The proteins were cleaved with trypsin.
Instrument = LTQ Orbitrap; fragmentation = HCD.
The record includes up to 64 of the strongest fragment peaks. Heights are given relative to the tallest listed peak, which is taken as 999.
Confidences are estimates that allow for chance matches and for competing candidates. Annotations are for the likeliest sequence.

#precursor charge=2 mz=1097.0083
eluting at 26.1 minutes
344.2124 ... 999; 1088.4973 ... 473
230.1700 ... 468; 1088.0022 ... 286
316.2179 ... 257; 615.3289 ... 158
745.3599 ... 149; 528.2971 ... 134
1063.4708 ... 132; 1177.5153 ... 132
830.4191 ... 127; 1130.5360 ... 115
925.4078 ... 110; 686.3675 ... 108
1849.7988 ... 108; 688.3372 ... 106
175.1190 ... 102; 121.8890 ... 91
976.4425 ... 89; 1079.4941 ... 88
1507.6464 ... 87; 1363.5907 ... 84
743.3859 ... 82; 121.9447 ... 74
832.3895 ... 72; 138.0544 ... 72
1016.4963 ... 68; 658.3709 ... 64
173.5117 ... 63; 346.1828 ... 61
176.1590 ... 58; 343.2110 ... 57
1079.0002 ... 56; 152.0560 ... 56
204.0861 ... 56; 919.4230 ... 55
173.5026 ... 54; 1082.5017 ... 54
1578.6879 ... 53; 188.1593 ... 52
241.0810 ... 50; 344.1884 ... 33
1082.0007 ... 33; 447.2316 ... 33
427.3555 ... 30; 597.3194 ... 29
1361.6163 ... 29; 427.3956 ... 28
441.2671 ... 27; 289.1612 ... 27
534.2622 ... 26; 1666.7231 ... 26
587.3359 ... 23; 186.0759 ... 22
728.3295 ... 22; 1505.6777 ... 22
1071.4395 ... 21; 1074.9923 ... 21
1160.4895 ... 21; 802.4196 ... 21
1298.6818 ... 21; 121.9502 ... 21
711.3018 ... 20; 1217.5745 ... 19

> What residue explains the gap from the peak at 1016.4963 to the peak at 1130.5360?
Difference 114.0397, in line with asparagine (N) (residue mass 114.0429).

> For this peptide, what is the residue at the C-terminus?
R (arginine).

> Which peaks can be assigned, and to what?
  175.1190 y1+
  289.1612 y2+
  346.1828 y3+
  447.2316 y4+
  534.2622 y5+
  688.3372 y7+
  745.3599 y8+
  832.3895 y9+
  919.4230 y10+
  976.4425 y11+
  1063.4708 y12+
  1177.5153 y13+
  1363.5907 y14+
  1507.6464 y16+
  1578.6879 y17+
  1849.7988 y20+
  925.4078 y20++
  344.2124 b1+
  441.2671 b2+
  528.2971 b3+
  615.3289 b4+
  686.3675 b5+
  743.3859 b6+
  830.4191 b7+
  1016.4963 b8+
  1130.5360 b9+
  1217.5745 b10+
  1361.6163 b12+
  1505.6777 b14+
  728.3295 y8-NH3+
  1160.4895 y13-NH3+
  597.3194 b4-H2O+
  316.2179 a1+
  587.3359 a4+
  658.3709 a5+
  802.4196 a7+
  1088.0022 p-H2O++
  1088.4973 p-NH3++
  230.1700 intact tag

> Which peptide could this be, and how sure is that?
1) (+229.16)-NPSSAGSWNSGSSGPGSTGNR 0.99

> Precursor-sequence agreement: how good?
The expected m/z is 1097.0095, making the error -1.1 ppm.

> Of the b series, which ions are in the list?
b1, b2, b3, b4, b5, b6, b7, b8, b9, b10, b12 and b14.